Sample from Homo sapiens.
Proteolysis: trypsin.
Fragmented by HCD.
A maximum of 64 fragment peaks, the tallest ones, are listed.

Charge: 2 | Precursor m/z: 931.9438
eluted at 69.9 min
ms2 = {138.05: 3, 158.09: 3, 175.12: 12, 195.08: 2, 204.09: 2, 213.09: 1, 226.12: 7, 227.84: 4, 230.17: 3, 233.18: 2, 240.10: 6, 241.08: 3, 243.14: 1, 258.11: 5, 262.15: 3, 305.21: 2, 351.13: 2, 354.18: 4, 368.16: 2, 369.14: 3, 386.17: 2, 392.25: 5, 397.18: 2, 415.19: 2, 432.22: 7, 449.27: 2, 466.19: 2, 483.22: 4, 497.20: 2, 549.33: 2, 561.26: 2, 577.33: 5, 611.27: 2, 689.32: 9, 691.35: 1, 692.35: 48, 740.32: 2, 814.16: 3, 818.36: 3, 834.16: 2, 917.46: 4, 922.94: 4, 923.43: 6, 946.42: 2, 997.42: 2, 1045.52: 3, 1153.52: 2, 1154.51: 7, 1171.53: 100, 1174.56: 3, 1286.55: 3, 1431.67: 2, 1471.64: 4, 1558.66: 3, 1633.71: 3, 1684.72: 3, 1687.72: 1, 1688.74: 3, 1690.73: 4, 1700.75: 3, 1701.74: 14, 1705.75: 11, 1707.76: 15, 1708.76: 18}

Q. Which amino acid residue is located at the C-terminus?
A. Residue: arginine (R).

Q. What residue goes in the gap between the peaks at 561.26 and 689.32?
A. Peak-to-peak difference 128.06; matches glutamine (Q), residue mass 128.06.

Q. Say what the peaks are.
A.
* 175.12 = y1 +R
* 432.22 = y3 +QE
* 561.26 = y4 +E
* 689.32 = y5 +Q
* 818.36 = y6 +E
* 946.42 = y7 +Q
* 1171.53 = y9 +PQ
* 1286.55 = y10 +D
* 1471.64 = y12 +GQ
* 392.25 = b1 +[+304.2071]-S
* 449.27 = b2 +G
* 577.33 = b3 +Q
* 692.35 = b4 +D
* 917.46 = b6 +PQ
* 1045.52 = b7 +Q
* 1174.56 = b8 +E
* 1431.67 = b10 +QE
* 158.09 = y1-NH3
* 415.19 = y3-NH3
* 1153.52 = y9-H2O
* 1154.51 = y9-NH3
* 549.33 = a3
* 922.94 = precursor-H2O++
* 923.43 = precursor-NH3++
* 213.09 = DP internal
* 226.12 = PQ internal
* 240.10 = QE-H2O internal
* 258.11 = QE internal
* 354.18 = PQQ internal
* 368.16 = QQE-H2O internal
* 386.17 = QQE internal
* 483.22 = PQQE internal
* 611.27 = PQQEQ internal
* 740.32 = PQQEQE internal
* 305.21 = cleaved tag

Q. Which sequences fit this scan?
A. [+304.2071]-SGQDPQQEQEQER, probability 99%

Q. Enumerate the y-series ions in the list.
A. y1, y3, y4, y5, y6, y7, y9, y10 and y12.

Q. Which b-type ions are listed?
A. b1, b2, b3, b4, b6, b7, b8 and b10.